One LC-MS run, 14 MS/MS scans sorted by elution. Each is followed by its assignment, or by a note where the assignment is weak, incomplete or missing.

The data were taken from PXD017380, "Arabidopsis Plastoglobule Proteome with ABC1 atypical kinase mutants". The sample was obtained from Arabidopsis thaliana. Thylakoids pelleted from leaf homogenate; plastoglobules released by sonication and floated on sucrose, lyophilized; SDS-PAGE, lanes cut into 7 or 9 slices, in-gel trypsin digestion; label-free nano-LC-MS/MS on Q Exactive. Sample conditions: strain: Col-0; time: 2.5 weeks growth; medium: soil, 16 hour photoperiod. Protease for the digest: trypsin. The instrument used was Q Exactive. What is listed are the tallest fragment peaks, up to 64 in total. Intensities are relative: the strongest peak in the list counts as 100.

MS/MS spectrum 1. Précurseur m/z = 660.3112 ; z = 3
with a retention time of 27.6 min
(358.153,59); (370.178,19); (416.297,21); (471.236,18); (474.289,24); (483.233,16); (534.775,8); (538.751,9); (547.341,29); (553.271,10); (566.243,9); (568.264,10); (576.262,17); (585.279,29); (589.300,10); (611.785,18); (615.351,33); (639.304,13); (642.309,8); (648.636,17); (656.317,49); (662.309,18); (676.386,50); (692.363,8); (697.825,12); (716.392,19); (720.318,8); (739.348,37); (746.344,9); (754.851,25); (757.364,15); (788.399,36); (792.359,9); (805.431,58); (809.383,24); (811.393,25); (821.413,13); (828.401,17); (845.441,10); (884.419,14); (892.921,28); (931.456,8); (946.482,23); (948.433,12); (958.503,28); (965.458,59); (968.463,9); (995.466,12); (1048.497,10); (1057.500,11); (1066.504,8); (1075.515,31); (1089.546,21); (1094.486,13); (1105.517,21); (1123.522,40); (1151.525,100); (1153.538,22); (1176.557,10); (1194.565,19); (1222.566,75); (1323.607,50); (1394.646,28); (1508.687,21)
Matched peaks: 1151.525 y9, 1222.566 y10, 965.458 y7, 358.153 b3, 805.431 y6, 1323.607 y11, 676.386 y5, 656.317 b6, 739.348 b7-H2O, 788.399 y6-NH3, 547.341 y4, 585.279 b5, 892.921 y15 2+, 1394.646 y12, 811.393 y14 2+, 754.851 y13 2+, 416.297 y3, 1508.687 y13, 370.178 b7-H2O 2+, 471.236 b4, 662.309 y11 2+, 611.785 y10 2+, 576.262 y9 2+, 828.401 b8, 483.233 y7 2+, 757.364 b7, 884.419 y15-NH3 2+, 948.433 y7-NH3, 697.825 y12 2+, 746.344 y13-NH3 2+, 538.751 y8-H2O 2+
Sequence: GHYLNATAGT[Formyl]C[Carbamidomethyl]EEMIKR
Estimated probability: 40%
Other contenders: GHYLNATAGT[Formyl]C[Carbamidomethyl]EEMLKR (confidence 40%)
The I/L forms fit the peaks equally well.

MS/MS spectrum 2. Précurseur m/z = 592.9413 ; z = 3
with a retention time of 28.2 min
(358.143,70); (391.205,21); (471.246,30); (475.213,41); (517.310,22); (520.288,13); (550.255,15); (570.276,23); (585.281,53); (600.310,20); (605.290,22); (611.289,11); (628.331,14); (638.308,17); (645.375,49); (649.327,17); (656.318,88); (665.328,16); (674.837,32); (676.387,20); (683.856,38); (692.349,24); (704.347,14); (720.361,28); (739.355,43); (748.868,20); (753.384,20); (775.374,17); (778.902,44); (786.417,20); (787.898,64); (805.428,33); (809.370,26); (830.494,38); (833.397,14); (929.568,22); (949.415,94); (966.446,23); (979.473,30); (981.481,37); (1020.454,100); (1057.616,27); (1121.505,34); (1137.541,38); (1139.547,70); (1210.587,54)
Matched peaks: 1020.454 y9, 949.415 y8, 656.318 b6, 585.281 b5, 739.355 b7-H2O, 475.213 y8 2+, 1121.505 y10, 638.308 b6-H2O, 649.327 y5, 520.288 y4
Sequence: GHYLNATAGT[Dehydrated]C[Carbamidomethyl]EEMIK
Estimated probability: 20%
Other contenders: GHYLNATAGT[Dehydrated]C[Carbamidomethyl]EEMLK (confidence 20%)
The I/L forms fit the peaks equally well.

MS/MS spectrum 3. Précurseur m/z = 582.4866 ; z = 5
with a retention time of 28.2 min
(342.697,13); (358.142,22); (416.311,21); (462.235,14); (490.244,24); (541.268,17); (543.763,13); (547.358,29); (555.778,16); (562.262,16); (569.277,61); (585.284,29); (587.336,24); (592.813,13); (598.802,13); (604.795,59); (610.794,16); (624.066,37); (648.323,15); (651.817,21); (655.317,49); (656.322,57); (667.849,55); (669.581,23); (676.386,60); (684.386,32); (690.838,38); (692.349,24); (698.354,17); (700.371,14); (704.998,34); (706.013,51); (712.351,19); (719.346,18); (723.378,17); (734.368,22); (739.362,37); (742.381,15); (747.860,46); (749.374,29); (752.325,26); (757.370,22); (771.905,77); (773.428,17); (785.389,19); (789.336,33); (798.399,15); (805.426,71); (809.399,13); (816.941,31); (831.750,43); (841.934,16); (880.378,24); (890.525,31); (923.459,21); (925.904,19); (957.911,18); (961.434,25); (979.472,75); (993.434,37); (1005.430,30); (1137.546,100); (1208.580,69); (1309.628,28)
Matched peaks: 1137.546 y9, 979.472 y7, 805.426 y6, 1208.580 y10, 569.277 y9 2+, 676.386 y5, 604.795 y10 2+, 655.317 y11 2+, 747.860 y13 2+, 831.750 y22 3+, 690.838 y12 2+, 1309.628 y11, 490.244 y7 2+, 698.354 y18 3+, 462.235 int. YLNA
Sequence: SQAETGEIKGHYLNATAGTC[Propionamide]EEMIKR
Estimated probability: 20%
Other contenders: SQAETGEIKGHYLNATAGTC[Propionamide]EEMLKR (confidence 20%)
The I/L forms fit the peaks equally well.

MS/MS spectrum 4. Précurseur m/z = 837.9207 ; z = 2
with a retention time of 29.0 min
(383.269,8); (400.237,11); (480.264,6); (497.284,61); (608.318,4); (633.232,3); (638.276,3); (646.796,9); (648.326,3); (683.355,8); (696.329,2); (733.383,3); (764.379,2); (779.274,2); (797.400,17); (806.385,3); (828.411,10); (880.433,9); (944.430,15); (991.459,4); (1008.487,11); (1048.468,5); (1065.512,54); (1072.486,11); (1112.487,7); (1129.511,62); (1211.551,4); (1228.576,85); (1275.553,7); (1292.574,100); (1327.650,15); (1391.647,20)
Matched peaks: 1292.574 y11, 1228.576 y11-CH4SO, 1129.511 y10, 497.284 y5, 1065.512 y10-CH4SO, 1391.647 y12, 797.400 y7, 1327.650 y12-CH4SO, 944.430 y8, 400.237 y4, 1072.486 y9, 880.433 y8-CH4SO, 646.796 y11 2+, 383.269 b4, 683.355 y6, 1112.487 y10-NH3, 1275.553 y11-NH3, 480.264 y5-NH3, 638.276 y11-NH3 2+, 696.329 y12 2+
Sequence: VALVYGQM[Oxidation]NE[Carbamidomethyl]PPGAR
Estimated probability: 90%
Calculated monoisotopic mass: 1673.8195 Da
Mass error: +4.4 ppm
Share of listed intensity explained: 91%
Protein's organism: Arabidopsis thaliana
Order not shown by the fragments: V1-L3, P12-R15

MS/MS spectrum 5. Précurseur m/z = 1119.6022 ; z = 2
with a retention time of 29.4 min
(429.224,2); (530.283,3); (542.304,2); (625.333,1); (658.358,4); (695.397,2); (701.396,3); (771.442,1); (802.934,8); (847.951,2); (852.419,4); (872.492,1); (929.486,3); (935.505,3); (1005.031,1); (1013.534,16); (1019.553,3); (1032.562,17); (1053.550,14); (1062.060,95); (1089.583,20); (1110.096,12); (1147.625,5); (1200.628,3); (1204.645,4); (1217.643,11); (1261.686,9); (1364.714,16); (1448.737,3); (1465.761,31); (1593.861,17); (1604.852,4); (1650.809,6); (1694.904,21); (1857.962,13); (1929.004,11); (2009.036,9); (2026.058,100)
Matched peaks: 2026.058 y18, 1062.060 y19 2+, 1465.761 y13, 1694.904 y15, 1089.583 y10, 1032.562 y9, 1593.861 y14, 1364.714 y12, 1013.534 y18 2+, 1053.550 y19-NH3 2+, 1857.962 y16, 1110.096 parent-NH3 2+, 1217.643 y11, 1929.004 y17, 2009.036 y18-NH3, 1147.625 b10, 658.358 int. PPAYTK, 1204.645 b11, 701.396 y6, 935.505 y8, 1448.737 y13-NH3, 1200.628 y11-NH3, 1019.553 b9, 929.486 y16 2+, 847.951 y15 2+, 542.304 b5, 771.442 b7, 872.492 b8, 625.333 b6-H2O
Sequence: IPPAYTKTFQGPPHGIQVER with an M+2 precursor
Estimated probability: 99%
Calculated monoisotopic mass: 2235.1800 Da
Share of listed intensity explained: 92%
Order not shown by the fragments: P13-H14, G15-R20

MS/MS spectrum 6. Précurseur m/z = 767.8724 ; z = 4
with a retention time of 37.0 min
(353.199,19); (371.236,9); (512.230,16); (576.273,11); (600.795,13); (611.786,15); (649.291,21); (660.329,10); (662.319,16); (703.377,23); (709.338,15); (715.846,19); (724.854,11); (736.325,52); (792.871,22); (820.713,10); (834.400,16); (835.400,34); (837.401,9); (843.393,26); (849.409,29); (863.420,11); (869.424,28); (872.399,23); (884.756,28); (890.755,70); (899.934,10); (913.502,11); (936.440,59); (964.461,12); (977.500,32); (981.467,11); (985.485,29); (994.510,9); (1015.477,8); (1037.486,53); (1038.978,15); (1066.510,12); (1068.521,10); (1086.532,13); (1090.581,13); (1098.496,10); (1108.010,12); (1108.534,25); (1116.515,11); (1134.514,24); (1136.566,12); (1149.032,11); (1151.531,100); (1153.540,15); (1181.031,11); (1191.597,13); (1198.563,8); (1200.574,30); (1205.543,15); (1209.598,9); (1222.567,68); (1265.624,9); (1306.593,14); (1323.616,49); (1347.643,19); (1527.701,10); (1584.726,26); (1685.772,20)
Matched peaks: 1151.531 y9, 890.755 y23 3+, 1222.567 y10, 936.440 y7, 1037.486 y8, 736.325 y5, 1323.616 y11, 849.409 y6, 1584.726 y14, 843.393 y15 2+, 1134.514 y9-NH3, 792.871 y14 2+, 649.291 y4, 1685.772 y15, 662.319 y11 2+, 512.230 y3, 1205.543 y10-NH3, 709.338 int. PIVM[Oxidation]HD, 1038.978 y18 2+, 611.786 y10 2+, 1306.593 y11-NH3, 576.273 y9 2+, 1149.032 y20-CH4SO 2+, 1181.031 y20 2+, 981.467 y17 2+, 1098.496 y19-H2O 2+, 899.934 y16 2+, 1527.701 y13, 820.713 y21 3+
Sequence: ELGVPIVM[Oxidation]HDYLTGGFTANTSLSHYC[Carbamidomethyl]R[Methyl]
Estimated probability: 70%
Other contenders: ELGVPIVMH[Oxidation]DYLTGGFTANTSLSHYC[Carbamidomethyl]R[Methyl] (confidence 15%)
The site of the modification is ambiguous.
Protein's organism: Arabidopsis thaliana

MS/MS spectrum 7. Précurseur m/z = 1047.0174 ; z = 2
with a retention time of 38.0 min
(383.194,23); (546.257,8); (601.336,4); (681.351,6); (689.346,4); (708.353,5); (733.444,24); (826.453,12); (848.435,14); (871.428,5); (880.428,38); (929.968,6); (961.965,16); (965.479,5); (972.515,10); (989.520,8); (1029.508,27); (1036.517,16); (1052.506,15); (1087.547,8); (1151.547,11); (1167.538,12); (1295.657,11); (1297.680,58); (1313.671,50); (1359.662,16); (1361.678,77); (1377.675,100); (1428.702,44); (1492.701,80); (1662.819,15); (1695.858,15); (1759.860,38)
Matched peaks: -
Sequence: no reliable match

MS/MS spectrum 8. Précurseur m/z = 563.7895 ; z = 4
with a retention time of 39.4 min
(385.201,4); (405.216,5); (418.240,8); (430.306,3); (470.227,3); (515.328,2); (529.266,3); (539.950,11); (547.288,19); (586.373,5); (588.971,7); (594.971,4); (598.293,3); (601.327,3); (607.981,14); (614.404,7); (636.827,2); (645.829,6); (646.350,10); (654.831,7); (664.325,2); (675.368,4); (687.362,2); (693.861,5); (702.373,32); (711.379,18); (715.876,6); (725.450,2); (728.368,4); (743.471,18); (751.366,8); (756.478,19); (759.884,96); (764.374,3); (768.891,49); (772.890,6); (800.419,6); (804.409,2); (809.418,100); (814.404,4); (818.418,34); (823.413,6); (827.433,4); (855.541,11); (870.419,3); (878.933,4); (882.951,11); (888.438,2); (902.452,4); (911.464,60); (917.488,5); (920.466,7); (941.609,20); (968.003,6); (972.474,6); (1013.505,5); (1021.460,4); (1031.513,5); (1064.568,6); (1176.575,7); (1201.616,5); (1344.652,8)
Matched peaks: -
Sequence: unassigned

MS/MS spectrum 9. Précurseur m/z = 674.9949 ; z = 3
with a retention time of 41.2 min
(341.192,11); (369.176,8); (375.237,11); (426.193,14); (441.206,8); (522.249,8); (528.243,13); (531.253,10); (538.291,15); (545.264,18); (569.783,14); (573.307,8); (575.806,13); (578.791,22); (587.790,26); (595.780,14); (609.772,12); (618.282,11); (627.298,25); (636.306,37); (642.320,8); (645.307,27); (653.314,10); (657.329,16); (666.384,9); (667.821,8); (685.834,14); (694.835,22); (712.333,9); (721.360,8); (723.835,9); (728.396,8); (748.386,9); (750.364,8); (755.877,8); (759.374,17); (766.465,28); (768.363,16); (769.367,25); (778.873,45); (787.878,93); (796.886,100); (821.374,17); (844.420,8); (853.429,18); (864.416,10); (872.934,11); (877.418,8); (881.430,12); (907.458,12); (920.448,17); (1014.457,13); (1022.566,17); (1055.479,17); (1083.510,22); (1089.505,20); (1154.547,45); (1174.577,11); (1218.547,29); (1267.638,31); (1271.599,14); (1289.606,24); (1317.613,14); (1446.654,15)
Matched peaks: 796.886 y13 2+, 787.878 y13-H2O 2+, 636.306 y10-H2O 2+, 645.307 y10 2+, 587.790 y9 2+, 1289.606 y10, 694.835 y11 2+, 578.791 y9-H2O 2+, 853.429 y14 2+, 759.374 y12-H2O 2+, 538.291 y4, 685.834 b12 2+, 1271.599 y10-H2O, 1174.577 y9, 653.314 y5, 531.253 y8 2+, 522.249 y8-H2O 2+, 844.420 y14-H2O 2+
Sequence: ESTLGFVDLLRDDYVEK with an aluminium ion in place of three protons (+23.958 Da); the site is not settled
Estimated probability: 90%
Protein's organism: Arabidopsis thaliana

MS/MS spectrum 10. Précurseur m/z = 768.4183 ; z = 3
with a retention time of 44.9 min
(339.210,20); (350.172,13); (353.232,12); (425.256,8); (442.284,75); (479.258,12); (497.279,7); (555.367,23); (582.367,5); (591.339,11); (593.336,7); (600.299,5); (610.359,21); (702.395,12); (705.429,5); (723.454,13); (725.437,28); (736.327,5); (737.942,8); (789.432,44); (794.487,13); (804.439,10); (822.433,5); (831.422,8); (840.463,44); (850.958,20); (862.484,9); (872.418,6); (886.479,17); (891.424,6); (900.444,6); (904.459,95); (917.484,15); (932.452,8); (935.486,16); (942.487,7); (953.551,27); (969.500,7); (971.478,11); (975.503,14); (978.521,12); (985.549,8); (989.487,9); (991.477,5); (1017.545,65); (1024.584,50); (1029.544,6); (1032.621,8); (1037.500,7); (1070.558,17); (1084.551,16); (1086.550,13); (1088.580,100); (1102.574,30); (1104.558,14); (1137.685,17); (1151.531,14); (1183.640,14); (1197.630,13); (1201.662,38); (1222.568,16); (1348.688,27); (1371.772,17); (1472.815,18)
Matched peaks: 1088.580 y10, 904.459 y8, 442.284 y4, 1017.545 y9, 1024.584 y10-CH4SO, 840.463 y8-CH4SO, 789.432 y7, 1201.662 y11, 1102.574 b10, 725.437 y7-CH4SO, 555.367 y5, 610.359 int. PLQTGL, 1472.815 y14, 1371.772 y13, 1070.558 y10-H2O, 1084.551 b10-H2O, 1183.640 y11-H2O, 350.172 b3, 702.395 y6, 971.478 b9-H2O, 989.487 b9, 831.422 b7, 425.256 y4-NH3
Sequence: SVYE[Methyl]PLQTGLIAIDSM[Oxidation]IPIGR
Estimated probability: 85%
Calculated monoisotopic mass: 2302.2243 Da
Mass error: +3.8 ppm
Share of listed intensity explained: 62%
Protein's organism: Arabidopsis thaliana
Order not shown by the fragments: S1-Y3, E4-Q7, P18-R21

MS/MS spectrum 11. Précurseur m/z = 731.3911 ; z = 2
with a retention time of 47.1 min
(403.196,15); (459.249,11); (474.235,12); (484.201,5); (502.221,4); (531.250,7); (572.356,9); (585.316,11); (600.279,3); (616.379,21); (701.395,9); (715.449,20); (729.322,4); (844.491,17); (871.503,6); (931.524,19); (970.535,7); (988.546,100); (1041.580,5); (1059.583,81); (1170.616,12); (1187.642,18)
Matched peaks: 988.546 y10, 1059.583 y11, 616.379 y6, 715.449 y7, 931.524 y9, 1187.642 y12, 844.491 y8, 403.196 b3, 1170.616 y12-NH3, 474.235 b4, 585.316 y12-H2O 2+, 970.535 y10-H2O, 1041.580 y11-H2O, 729.322 b7-H2O, 600.279 b6-H2O
Sequence: [Formyl]-FVQAGSEVSALLGR
Estimated probability: 85%
Calculated monoisotopic mass: 1460.7623 Da
Mass error: +3.6 ppm
Share of listed intensity explained: 87%
Protein's organism: Arabidopsis thaliana
Order not shown by the fragments: F1-V2, S9-R14

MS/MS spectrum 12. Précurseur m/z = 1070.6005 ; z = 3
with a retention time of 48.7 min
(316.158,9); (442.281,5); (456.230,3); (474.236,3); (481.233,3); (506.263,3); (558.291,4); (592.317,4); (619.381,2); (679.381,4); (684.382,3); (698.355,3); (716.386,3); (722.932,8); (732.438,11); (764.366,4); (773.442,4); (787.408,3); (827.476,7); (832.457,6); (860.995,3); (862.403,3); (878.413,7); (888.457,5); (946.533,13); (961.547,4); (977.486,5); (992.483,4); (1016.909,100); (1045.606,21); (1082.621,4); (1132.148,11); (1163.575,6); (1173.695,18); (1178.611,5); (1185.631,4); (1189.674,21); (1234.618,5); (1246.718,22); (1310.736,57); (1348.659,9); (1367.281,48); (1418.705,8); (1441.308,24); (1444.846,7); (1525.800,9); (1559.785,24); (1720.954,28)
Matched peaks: 1016.909 y27 3+, 1310.736 y23 2+, 1367.281 y24 2+, 1720.954 y15, 1189.674 y21 2+, 1045.606 y9, 1173.695 y10, 946.533 y8, 732.438 y6, 1132.148 y20 2+, 722.932 y13 2+, 1444.846 y13, 558.291 int. PAFIE, 506.263 y4, 474.236 b5, 860.995 y15 2+, 456.230 b5-H2O, 698.355 b7-H2O
Sequence: SAPAFIELDTKLSIFETGIKVVDLLAPYR with an M+3 precursor
Estimated probability: 90%
Calculated monoisotopic mass: 3205.7639 Da
Share of listed intensity explained: 64%
Protein's organism: Arabidopsis thaliana
Order not shown by the fragments: S1-A2, P3-F5, E7-L8, T10-I14, F15-E16, T17-I19, V22-D23, A26-R29

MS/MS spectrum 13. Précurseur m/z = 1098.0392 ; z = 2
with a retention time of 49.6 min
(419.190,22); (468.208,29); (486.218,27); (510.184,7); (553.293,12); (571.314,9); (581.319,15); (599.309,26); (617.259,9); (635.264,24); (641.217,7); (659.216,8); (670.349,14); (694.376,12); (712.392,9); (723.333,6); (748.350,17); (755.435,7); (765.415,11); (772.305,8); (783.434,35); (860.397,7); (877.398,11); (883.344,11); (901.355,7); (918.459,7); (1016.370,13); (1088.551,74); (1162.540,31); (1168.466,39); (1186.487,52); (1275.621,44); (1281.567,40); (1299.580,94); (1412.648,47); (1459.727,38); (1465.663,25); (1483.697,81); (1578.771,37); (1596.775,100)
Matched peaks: 1596.775 y14, 1299.580 y11, 1483.697 y13, 1186.487 y10, 1412.648 y12, 1281.567 y11-H2O, 1168.466 y10-H2O, 1578.771 y14-H2O, 783.434 b7, 468.208 b4-H2O, 486.218 b4, 599.309 b5, 1465.663 y13-H2O, 635.264 y5, 419.190 y3, 748.350 y6, 1016.370 y8, 694.376 b6-H2O, 765.415 b7-H2O, 877.398 y7, 617.259 y5-H2O, 571.314 a5, 712.392 b6, 755.435 a7
Sequence: ELQDIIAILGLDELSEEDR + an aluminium ion in place of three protons (+23.958 Da) (site open)
Estimated probability: 90%
Protein's organism: Arabidopsis thaliana

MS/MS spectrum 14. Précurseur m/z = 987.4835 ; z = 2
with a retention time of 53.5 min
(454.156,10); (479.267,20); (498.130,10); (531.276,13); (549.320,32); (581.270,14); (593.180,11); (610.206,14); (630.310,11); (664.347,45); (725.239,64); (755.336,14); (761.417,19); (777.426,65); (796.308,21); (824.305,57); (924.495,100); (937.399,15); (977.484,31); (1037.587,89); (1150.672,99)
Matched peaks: 924.495 y7, 1150.672 y9, 1037.587 y8, 777.426 y6, 725.239 b6, 824.305 b7, 664.347 y5, 549.320 y4, 796.308 a7, 937.399 b8, 610.206 b5, 593.180 b5-NH3
Sequence: DVNEQDVLLFIDNIFR plus an aluminium ion in place of three protons (+23.958 Da), site not determined
Estimated probability: 90%
Protein's organism: Arabidopsis thaliana